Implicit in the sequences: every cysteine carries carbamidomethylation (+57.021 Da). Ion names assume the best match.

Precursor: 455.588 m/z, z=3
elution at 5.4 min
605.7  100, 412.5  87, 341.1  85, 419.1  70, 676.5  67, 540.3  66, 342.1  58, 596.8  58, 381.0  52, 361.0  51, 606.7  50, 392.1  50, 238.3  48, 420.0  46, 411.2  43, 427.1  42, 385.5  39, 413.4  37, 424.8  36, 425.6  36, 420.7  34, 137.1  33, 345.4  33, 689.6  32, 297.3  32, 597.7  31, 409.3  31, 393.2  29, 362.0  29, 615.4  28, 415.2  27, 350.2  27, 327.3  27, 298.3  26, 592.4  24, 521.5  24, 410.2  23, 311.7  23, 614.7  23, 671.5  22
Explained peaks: y6++ = 345.4 | y4 = 521.5 | b4 = 540.3 | y5 = 592.4 | y6-H2O = 671.5 | b5 = 676.5 | y6 = 689.6
Plausible peptides:
* ER[Label:13C(6)15N(4)]EDK[Label:13C(6)15N(2)]PAETK[Label:13C(6)15N(2)]K[Label:13C(6)15N(2)] - very strong
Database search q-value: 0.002
Organism: Mus musculus
Neutral mass: 1363.742 Da
Order not shown by the fragments: E1-D4, E8-K11

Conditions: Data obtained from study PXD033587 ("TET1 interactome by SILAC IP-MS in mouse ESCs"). Derived from Mus musculus. Sample conditions: material: embryonic stem cells; silac mix: empty vector IP (light) vs Tet1 FLAG IP (heavy). Cleaved with trypsin. Fragmentation by CID; spectra measured on LTQ Orbitrap Velos. Fragment m/z values are accurate only to about 0.5.